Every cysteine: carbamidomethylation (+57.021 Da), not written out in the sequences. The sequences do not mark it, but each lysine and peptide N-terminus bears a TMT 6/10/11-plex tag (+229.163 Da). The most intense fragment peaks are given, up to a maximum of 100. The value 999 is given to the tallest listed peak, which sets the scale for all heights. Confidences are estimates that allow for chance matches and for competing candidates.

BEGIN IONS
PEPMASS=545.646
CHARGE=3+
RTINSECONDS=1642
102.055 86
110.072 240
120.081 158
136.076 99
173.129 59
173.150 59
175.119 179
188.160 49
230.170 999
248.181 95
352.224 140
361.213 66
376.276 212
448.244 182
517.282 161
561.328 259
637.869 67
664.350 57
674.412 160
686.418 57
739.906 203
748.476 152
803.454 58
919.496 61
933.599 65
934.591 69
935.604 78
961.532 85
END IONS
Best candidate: MSLIEEGGGKR
Confidence: secure, 99%
Mods: only the fixed ones; Elemental formula: C64[13C]8H125N17[15N]2O21S; Calculated mass: 1633.9227 Da; Backbone bonds with an ion: 7 of 10; Protein match: Glycogen phosphorylase, liver form isoform X2 (pygl, A0AC58H0W7); Protein positions: 438-448; Taxon: Danio rerio; Precursor neutral mass: 1633.916 Da; Residues the ladder does not order: G7-K10
Marked peaks: imm E at 102.055, y1 at 175.119, intact tag at 230.170, y5²⁺ at 352.224, b1 at 361.213, b2 at 448.244, b3 at 561.328, y10²⁺ at 637.869, b4 at 674.412, y5-NH3 at 686.418, b5 at 803.454, y7 at 961.532

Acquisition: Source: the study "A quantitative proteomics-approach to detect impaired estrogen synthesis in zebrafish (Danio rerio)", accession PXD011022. Biological source: Danio rerio. Conditions of this sample: material: liver; time: 21 days exposure. Protease: trypsin. Mass spectrometer used: Q Exactive.